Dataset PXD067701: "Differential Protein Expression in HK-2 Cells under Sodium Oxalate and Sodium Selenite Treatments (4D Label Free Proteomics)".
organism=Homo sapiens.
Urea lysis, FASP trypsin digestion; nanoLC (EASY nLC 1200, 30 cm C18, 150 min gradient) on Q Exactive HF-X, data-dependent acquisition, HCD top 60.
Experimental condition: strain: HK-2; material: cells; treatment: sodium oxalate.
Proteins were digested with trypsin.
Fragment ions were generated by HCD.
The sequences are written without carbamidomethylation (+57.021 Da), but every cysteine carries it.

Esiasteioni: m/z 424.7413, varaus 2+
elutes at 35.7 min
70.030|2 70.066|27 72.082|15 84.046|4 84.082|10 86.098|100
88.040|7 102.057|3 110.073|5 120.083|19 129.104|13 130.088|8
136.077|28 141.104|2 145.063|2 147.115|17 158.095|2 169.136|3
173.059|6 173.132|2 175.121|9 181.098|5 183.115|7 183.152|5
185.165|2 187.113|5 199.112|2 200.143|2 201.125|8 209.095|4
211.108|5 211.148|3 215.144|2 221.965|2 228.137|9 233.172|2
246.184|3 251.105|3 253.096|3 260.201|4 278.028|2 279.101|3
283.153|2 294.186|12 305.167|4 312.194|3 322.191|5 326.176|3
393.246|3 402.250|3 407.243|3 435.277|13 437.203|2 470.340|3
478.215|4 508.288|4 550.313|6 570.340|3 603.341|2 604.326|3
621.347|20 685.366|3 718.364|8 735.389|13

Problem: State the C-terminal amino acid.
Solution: R (arginine).

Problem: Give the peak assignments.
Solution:
* 175.121 = y(1)+ +R
* 322.191 = y(2)+ +F
* 435.277 = y(3)+ +L
* 621.347 = y(5)+ +AD
* 735.389 = y(6)+ +N
* 228.137 = b(2)+ +LN
* 158.095 = y(1)-NH3+
* 305.167 = y(2)-NH3+
* 718.364 = y(6)-NH3+
* 211.108 = b(2)-NH3+
* 200.143 = a(2)+
* 86.098 = immonium L/I
* 88.040 = immonium D
* 120.083 = immonium F

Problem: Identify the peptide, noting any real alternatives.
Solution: LNADLFR, 98%

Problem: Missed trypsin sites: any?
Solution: There are none.

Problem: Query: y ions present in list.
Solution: y1, y2, y3, y5 and y6.

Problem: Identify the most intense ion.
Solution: m/z: 86.098 | Ion: immonium L/I | Description: the immonium ion of leucine or isoleucine

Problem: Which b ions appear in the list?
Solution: b2.